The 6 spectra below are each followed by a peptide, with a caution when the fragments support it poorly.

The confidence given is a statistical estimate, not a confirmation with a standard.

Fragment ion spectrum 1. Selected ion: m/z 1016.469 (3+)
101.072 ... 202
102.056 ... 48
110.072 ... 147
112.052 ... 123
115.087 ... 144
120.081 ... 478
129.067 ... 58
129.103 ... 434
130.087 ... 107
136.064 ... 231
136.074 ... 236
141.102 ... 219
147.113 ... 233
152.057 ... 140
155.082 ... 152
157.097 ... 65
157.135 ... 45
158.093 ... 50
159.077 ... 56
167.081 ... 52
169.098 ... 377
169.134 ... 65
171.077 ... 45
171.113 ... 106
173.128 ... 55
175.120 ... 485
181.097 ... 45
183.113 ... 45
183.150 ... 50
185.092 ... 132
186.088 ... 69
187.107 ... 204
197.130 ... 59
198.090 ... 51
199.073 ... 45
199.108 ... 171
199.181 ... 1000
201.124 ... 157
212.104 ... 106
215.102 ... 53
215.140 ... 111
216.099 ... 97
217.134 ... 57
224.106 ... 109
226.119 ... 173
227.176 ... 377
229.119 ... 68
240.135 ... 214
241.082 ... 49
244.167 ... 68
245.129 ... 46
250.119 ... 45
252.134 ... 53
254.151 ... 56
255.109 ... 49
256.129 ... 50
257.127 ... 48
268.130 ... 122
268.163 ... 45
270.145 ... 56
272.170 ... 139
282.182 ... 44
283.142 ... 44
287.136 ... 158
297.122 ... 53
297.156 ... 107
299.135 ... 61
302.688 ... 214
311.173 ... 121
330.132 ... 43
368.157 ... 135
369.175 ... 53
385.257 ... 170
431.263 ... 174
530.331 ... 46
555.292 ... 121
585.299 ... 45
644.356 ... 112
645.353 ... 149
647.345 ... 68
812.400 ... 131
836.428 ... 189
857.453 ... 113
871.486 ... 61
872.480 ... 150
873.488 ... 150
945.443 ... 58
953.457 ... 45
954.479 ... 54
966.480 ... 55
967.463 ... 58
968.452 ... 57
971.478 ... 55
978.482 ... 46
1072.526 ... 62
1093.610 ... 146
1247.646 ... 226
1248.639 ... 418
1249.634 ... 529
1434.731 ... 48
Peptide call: no reliable match
Neutral mass: 3046.385 Da

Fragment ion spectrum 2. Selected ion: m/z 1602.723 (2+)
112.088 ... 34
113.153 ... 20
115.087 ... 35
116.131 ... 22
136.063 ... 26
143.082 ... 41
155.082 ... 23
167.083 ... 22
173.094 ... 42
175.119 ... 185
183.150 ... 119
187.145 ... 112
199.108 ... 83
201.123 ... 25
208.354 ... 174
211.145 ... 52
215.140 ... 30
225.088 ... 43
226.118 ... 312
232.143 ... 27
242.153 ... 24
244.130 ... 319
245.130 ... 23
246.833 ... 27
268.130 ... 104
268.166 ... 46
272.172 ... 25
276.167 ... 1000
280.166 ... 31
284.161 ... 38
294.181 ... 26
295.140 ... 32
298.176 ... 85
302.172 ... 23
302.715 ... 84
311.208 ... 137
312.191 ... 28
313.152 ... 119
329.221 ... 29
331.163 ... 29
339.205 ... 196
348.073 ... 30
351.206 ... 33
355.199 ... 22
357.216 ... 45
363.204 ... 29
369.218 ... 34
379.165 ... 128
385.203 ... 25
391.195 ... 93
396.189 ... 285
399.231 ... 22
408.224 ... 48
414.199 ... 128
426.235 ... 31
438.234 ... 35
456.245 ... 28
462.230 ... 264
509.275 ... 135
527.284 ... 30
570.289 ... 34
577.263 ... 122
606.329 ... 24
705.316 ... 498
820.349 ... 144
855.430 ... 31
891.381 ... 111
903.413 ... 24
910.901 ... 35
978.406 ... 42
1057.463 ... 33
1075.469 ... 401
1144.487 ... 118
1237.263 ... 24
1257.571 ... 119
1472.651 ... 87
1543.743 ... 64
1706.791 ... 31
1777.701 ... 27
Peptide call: AATISTPLSASNGLDYASQLS(ph)PSADGADADTR with an M+1 precursor
Confidence: secure
Mods: phosphorylation on S21
Neutral mass: 3203.431 Da (M+1 peak)
Order not fixed by the main ion series: S5-S21, G26-A27
Annotation:
112.088: immonium R-NH3
115.087: a2
143.082: b2
155.082: int(AT-H2O)
173.094: int(AT)
175.119: y1
183.150: int(PL-CO)
187.145: int(TI-CO)
199.108: int(TP)
201.123: int(IS)
211.145: int(PL)
215.140: int(TI)
226.118: b3-H2O
242.153: int(QL)
244.130: b3
276.167: y2
280.166: int(PLS-H2O)
284.161: int(TIS-H2O)
294.181: int(TPL-H2O)
298.176: int(PLS)
302.172: int(TIS)
312.191: int(TPL)
329.221: a4
339.205: b4-H2O
357.216: b4
391.195: y3
426.235: b5-H2O
456.245: int(PLSAS)
462.230: y4
527.284: b6-H2O
570.289: int(PLSASN)
577.263: y5
705.316: y7
820.349: y8
891.381: y9
978.406: y10
1057.463: y11-H2O
1075.469: y11
1144.487: y12-H3PO4
1257.571: y13-H3PO4
1472.651: y15-H3PO4
1706.791: y17-H3PO4

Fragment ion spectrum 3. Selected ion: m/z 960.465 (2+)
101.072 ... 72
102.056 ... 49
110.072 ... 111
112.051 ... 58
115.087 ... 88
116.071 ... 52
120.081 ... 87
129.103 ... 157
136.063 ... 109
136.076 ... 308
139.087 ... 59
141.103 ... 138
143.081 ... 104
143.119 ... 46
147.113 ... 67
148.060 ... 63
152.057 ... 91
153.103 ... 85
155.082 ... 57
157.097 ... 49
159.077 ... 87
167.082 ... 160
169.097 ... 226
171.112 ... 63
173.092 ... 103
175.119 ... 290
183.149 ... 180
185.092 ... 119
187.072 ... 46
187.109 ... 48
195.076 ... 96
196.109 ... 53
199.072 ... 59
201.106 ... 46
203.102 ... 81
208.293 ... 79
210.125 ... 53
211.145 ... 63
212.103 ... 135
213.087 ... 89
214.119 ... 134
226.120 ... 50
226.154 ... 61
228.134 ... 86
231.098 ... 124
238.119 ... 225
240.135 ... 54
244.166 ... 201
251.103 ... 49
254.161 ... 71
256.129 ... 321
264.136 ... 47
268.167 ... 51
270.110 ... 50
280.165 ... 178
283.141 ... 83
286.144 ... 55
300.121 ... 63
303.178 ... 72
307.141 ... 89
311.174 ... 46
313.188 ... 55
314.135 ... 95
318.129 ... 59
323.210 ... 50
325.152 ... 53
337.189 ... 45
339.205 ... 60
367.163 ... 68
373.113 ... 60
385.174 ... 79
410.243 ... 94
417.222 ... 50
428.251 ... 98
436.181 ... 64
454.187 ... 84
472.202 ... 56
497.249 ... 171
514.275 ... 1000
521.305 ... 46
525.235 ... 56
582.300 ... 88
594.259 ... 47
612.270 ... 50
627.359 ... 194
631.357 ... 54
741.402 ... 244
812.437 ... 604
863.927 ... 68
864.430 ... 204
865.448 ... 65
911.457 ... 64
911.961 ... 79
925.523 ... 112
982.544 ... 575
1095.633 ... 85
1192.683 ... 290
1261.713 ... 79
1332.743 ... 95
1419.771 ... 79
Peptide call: ATTESAS(ph)PIGIANLPNQR
Confidence: secure
Mods: phosphorylation on S7
Neutral mass: 1918.915 Da
Order not fixed by the main ion series: A1-T2, T3-S7
Annotation:
101.072: immonium Q
102.056: immonium E
143.119: int(IG-CO)
155.082: b2-H2O
159.077: int(SA)
171.112: int(IG)
173.092: b2
175.119: y1
183.149: int(PI-CO)
185.092: int(TT-H2O)
203.102: int(TT)
211.145: int(PI)
212.103: int(PN)
213.087: int(TE-H2O)
228.134: int(NL)
231.098: int(TE)
256.129: b3-H2O
268.167: int(PIG)
300.121: int(TES-H2O)
303.178: y2
318.129: int(TES)
385.174: b4-H2O
417.222: y3
472.202: b5-H2O
497.249: y4-NH3
514.275: y4
627.359: y5
631.357: y12-H3PO4++
741.402: y6
812.437: y7
925.523: y8
982.544: y9
1095.633: y10
1192.683: y11
1261.713: y12-H3PO4
1332.743: y13-H3PO4
1419.771: y14-H3PO4

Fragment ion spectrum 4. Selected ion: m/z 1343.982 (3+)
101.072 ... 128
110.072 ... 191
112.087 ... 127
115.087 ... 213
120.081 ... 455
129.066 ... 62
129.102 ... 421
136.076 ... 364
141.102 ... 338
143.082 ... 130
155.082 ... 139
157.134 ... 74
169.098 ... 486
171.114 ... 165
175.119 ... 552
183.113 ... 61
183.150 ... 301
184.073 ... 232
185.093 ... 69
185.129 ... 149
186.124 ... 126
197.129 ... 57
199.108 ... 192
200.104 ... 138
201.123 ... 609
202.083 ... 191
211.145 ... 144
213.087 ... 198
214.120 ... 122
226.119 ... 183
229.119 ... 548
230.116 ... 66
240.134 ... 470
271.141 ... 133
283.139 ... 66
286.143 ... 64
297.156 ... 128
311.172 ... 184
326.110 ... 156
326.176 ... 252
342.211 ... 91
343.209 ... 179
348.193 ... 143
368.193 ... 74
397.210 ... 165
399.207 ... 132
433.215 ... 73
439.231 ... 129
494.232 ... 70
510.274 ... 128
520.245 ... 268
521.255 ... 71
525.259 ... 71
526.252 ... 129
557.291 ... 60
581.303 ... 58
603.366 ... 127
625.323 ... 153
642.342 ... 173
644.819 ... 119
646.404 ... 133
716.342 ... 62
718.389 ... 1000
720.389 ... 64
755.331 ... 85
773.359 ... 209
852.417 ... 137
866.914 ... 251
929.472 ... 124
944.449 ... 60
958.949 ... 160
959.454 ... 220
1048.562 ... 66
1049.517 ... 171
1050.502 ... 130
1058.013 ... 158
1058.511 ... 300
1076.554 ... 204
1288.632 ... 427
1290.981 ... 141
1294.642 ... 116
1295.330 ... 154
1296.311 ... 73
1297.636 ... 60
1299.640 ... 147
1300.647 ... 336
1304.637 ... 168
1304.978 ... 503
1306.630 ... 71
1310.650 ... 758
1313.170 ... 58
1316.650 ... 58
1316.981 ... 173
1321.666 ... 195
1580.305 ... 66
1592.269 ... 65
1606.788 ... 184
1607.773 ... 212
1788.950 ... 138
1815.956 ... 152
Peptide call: ALYVRDPNFPDMLLGLPTPSPGFVGASMGRPSS(ph)SGSNR with an M+2 precursor
Confidence: uncertain
Alternatives: ALYVRDPNFPDMLLGLPTPSPGFVGASMGRPS(ph)SSGSNR with an M+2 precursor - outside chance; ALYVRDPNFPDMLLGLPTPSPGFVGAS(ph)MGRPSSSGSNR with an M+2 precursor - outside chance
Same sequence; the site is what is uncertain.
Neutral mass: 4028.924 Da (M+2 peak)
Annotation (top candidate):
112.087: immonium R-NH3
120.081: immonium F
136.076: immonium Y
157.134: a2
175.119: y1
185.129: b2
348.193: b3
433.215: y4
520.245: y5
603.366: b5
644.819: b11++
716.342: y15-H3PO4++
718.389: b6
773.359: y8-H3PO4
866.914: y18-H3PO4++
929.472: b8
958.949: y20-H3PO4++
959.454: y20-H3PO4++ isotope
1048.562: a9
1058.013: y22-H3PO4++
1058.511: y22-H3PO4++ isotope
1076.554: b9
1288.632: b11
1310.650: precursor-H3PO4+++
1321.666: y27-H3PO4++
1606.788: y32-H3PO4++
1815.956: b16

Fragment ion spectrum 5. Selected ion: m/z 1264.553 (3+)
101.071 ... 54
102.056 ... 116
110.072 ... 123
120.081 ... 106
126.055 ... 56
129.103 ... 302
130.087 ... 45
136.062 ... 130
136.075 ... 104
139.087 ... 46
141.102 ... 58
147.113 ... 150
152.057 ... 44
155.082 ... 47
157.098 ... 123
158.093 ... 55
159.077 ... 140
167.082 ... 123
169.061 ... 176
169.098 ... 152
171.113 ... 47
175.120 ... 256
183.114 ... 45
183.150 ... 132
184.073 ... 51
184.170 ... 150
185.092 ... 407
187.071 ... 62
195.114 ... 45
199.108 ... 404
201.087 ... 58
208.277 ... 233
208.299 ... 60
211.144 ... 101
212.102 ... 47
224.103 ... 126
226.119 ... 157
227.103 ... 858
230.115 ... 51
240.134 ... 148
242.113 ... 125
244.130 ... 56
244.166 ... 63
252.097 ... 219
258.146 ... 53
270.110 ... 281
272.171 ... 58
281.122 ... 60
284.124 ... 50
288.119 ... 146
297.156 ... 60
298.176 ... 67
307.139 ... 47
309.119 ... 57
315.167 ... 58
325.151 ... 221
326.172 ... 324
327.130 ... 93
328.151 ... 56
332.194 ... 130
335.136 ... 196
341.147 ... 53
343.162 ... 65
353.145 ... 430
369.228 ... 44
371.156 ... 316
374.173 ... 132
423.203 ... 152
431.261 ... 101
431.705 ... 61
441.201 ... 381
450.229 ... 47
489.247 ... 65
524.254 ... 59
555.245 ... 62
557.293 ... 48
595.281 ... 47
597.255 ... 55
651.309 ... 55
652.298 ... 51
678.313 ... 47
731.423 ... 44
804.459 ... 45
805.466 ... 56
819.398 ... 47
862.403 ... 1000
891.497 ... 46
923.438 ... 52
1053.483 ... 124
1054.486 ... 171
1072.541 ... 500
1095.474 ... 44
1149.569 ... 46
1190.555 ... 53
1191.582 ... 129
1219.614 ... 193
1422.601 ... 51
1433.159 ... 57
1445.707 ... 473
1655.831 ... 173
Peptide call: EGTTPEVDNSAAATDAEDHGS(ph)PLPEFPIPNSNSSTR with an M+1 precursor
Confidence: uncertain
Alternatives: EGTTPEVDNS(ph)AAATDAEDHGSPLPEFPIPNSNSSTR with an M+1 precursor - outside chance; EGTTPEVDNSAAAT(ph)DAEDHGSPLPEFPIPNSNSSTR with an M+1 precursor - outside chance; EGTT(ph)PEVDNSAAATDAEDHGSPLPEFPIPNSNSSTR with an M+1 precursor - outside chance
Same sequence; the site is what is uncertain.
Neutral mass: 3790.637 Da (M+1 peak)
Annotation (top candidate):
102.056: a1
110.072: immonium H
120.081: immonium F
158.093: y1-NH3
159.077: a2
169.061: b2-H2O
175.120: y1
187.071: b2
212.102: int(SAA-H2O)
226.119: int(AAT-H2O)
230.115: int(SAA)
244.130: int(AAT)
270.110: b3-H2O
288.119: b3
315.167: int(AAAT)
326.172: int(PEV)
328.151: int(TPE)
371.156: b4-H2O
374.173: y7-H2O++
431.705: y8++
441.201: int(PEVD)
450.229: y4
555.245: int(PEVDN)
597.255: b6-H2O
651.309: y6
862.403: y8
1072.541: y10
1219.614: y11
1445.707: y13
1655.831: y15

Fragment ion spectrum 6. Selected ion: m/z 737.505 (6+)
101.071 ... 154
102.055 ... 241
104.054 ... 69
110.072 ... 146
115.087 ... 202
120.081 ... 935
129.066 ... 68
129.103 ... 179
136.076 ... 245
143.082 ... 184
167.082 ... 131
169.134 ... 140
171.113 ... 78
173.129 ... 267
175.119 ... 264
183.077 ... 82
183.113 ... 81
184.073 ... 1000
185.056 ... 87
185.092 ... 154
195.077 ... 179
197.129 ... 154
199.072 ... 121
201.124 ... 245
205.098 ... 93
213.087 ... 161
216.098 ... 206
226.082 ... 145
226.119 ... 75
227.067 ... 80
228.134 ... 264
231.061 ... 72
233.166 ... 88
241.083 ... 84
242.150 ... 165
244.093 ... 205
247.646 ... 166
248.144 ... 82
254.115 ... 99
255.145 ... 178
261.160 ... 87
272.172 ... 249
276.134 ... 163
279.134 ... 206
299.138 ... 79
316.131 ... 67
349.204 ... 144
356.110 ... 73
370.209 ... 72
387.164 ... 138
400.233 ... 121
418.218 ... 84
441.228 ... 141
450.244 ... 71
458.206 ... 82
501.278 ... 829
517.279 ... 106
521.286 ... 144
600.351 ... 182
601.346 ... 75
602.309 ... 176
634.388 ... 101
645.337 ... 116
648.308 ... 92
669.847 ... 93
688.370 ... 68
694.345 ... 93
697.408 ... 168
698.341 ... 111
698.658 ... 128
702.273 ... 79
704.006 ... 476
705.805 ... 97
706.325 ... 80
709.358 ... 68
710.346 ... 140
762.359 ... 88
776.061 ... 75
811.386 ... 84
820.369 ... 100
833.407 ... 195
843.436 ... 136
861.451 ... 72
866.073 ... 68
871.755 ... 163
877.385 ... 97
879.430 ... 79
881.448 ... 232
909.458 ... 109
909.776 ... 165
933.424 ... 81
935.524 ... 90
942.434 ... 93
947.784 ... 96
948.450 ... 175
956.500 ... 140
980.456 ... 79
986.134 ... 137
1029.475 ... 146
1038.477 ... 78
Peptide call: AAVQFGAFSLNEEDDIDGDREEPETRPQPPQDS(ph)PVTQPR with an M+2 precursor
Confidence: probable
Mods: phosphorylation on S33
Neutral mass: 4418.986 Da (M+2 peak)
Order not fixed by the main ion series: G6-A7, F8-S9, L10-D14, D15-D17, G18-S33
Annotation:
101.071: immonium Q
102.055: immonium E
115.087: a2
120.081: immonium F
143.082: b2
175.119: y1
242.150: b3
255.145: y2-NH3
272.172: y2
276.134: int(FGA)
349.204: y6++
370.209: b4
400.233: y3
441.228: y8-H3PO4++
501.278: y4
517.279: b5
600.351: y5
602.309: y11-H3PO4++
645.337: b7
697.408: y6
706.325: y12-H2O++
843.436: y15-H3PO4++
866.073: y22+++
879.430: b9
881.448: y8-H3PO4
948.450: y16-NH3++
956.500: y17-H3PO4++
980.456: y25+++

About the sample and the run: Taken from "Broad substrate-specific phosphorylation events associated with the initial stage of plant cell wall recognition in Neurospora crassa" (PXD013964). Species of origin: Neurospora crassa. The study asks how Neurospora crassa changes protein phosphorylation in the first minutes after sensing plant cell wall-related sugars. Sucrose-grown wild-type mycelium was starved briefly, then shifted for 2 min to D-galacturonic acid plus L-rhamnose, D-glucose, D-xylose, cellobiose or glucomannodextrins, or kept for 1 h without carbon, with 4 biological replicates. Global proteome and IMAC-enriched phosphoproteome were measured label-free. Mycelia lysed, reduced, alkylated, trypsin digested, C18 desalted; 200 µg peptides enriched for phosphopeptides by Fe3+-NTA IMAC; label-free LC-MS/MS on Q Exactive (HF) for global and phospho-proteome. The digesting enzyme was trypsin.